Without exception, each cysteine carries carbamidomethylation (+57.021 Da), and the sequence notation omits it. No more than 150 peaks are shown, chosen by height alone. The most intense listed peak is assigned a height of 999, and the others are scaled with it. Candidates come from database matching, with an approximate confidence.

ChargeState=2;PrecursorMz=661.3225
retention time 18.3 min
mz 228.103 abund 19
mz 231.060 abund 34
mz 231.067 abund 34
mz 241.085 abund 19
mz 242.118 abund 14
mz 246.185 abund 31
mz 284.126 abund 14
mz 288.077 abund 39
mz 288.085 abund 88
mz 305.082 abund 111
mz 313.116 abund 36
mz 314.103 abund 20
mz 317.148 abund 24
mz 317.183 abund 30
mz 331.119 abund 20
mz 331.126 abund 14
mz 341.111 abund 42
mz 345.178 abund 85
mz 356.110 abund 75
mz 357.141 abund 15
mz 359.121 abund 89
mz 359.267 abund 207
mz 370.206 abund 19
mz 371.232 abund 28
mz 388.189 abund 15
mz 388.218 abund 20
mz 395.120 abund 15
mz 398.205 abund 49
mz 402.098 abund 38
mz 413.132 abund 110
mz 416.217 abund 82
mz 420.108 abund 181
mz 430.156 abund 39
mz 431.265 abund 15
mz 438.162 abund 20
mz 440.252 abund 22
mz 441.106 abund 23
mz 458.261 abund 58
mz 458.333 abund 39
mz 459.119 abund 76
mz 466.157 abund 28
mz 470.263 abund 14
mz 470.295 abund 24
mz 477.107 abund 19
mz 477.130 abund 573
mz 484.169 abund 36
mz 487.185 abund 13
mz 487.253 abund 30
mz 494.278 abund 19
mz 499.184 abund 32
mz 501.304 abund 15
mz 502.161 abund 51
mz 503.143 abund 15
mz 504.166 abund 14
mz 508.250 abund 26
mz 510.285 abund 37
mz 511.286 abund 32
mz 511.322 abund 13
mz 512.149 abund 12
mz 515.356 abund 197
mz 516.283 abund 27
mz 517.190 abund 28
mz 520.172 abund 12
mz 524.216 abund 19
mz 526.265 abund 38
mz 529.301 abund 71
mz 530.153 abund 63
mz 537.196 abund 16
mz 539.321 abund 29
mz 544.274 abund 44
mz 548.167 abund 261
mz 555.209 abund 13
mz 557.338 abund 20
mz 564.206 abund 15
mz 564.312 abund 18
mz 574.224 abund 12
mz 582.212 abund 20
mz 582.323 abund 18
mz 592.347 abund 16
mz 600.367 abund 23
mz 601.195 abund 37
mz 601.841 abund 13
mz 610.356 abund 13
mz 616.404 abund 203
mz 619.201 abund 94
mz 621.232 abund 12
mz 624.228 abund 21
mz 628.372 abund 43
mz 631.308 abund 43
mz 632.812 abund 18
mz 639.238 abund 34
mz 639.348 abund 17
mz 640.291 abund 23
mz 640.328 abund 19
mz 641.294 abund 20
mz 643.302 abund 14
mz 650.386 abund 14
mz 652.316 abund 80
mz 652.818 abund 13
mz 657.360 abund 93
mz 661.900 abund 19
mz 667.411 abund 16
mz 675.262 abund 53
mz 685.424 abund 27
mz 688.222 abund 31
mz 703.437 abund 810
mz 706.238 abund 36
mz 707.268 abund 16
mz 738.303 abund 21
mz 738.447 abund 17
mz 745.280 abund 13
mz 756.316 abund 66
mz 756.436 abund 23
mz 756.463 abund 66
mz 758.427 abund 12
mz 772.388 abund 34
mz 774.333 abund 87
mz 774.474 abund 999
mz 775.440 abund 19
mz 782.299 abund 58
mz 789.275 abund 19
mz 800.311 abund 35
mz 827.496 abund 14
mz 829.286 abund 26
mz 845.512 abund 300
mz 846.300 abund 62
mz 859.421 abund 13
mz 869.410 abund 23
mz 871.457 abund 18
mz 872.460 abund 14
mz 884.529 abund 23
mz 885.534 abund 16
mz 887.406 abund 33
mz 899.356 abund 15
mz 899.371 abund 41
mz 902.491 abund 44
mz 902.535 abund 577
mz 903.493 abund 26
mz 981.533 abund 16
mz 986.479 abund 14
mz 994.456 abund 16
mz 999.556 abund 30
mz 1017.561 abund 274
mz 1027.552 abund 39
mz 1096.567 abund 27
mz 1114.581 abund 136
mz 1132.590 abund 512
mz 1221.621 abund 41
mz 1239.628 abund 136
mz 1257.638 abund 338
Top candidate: [Acetyl]-M[Oxidation]DDGAASTGVIVK
ID confidence: 99%
Other possibilities: none found
Elemental formula: C54H92N14O22S | Calculated monoisotopic mass: 1320.6231 Da | Intensity explained: 68% | Bond coverage: 11 of 12 | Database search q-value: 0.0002 | Observed mass: 1320.630 Da
Identified fragments: y8 (774.474), y7 (703.437), y10 (902.535), b4 (477.130), y12 (1132.590), y9 (845.512), y11 (1017.561), b5 (548.167), y3 (359.267), y6 (616.404), y5 (515.356), b3 (420.108), y12-H2O (1114.581), b2 (305.082), b4-CH4SO (413.132), b6 (619.201), int. DDGA (359.121), int. DDG (288.085), int. STGV (345.178), precursor-H2O++ (652.316), b4-H2O (459.119), b3-CH4SO (356.110), y8-H2O (756.463), b5-H2O (530.153), b9-H2O (846.300), b10-CH4SO (899.371), y4 (458.333), b3-H2O (402.098), b6-H2O (601.195), b5-CH4SO (484.169), b7 (706.238), b9-CH4SO (800.311), int. DD (231.060), b7-H2O (688.222), y2 (246.185), y11-H2O (999.556), int. TGVI (371.232), y7-H2O (685.424), int. ASTG (317.148), y10-H2O (884.529), b8-H2O (789.275), y10-H2O isotope (885.534), y9-H2O (827.496), b6-CH4SO (555.209), precursor-H2O++ isotope (652.818), a5 (520.172)

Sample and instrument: Protein digestion was performed with trypsin. Recorded on timsTOF Pro.